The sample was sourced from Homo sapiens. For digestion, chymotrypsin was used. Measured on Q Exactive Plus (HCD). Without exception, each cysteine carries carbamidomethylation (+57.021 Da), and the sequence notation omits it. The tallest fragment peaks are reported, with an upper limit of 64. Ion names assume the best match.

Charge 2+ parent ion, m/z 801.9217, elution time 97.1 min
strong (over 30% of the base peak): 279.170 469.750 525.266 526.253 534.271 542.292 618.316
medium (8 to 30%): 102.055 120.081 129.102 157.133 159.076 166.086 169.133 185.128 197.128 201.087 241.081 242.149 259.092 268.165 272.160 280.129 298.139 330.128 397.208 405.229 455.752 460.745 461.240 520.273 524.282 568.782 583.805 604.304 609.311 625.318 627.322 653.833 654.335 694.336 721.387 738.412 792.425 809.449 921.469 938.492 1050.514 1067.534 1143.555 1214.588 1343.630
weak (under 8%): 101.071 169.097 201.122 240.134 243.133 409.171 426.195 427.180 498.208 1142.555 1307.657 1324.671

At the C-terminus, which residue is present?
Phenylalanine, i.e. F.

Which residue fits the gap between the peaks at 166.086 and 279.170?
Difference 113.084, in line with leucine or isoleucine (L/I) (residue mass 113.084).

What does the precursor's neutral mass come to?
Evaluating 2 × (m/z − 1.00728) gives 1601.829 Da.

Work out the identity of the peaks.
- 166.09: y1 +F
- 279.17: y2 +L
- 542.29: b5
- 738.41: b7 +PV
- 809.45: b8 +A
- 405.23: b8(2+)
- 938.49: b9 +E
- 469.75: b9(2+)
- 1067.53: b10 +E
- 534.27: b10(2+)
- 583.81: b11(2+) +V
- 627.32: b12(2+) +S
- 1324.67: b13 +A
- 426.20: b4-NH3
- 524.28: b5-H2O
- 525.27: b5-NH3
- 721.39: b7-NH3
- 792.43: b8-NH3
- 921.47: b9-NH3
- 460.75: b9-H2O(2+)
- 461.24: b9-NH3(2+)
- 1050.51: b10-NH3
- 618.32: b12-H2O(2+)
- 653.83: b13-H2O(2+)
- 101.07: a1
- 157.13: int. AL-CO
- 159.08: int. SA
- 169.13: int. VP-CO
- 185.13: int. AL
- 197.13: int. VP
- 201.09: int. AE
- 241.08: int. EE-H2O
- 259.09: int. EE
- 268.17: int. PVA
- 272.16: int. SAL
- 330.13: int. AEE
- 397.21: int. PVAE
- 526.25: int. PVAEE
- 625.32: int. PVAEEV
- 102.06: immonium E
- 120.08: immonium F
- 654.34: b13-H2O(2+) M+1

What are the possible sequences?
QAKDVPVAEEVSALF, 99%

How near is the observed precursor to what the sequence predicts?
m/z calculated: 801.9223. Resulting error: -0.8 ppm.

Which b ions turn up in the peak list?
b5, b7, b8, b9, b10, b11, b12 and b13.

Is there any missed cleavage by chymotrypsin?
The count is 1, after L14.

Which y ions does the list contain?
y1 and y2.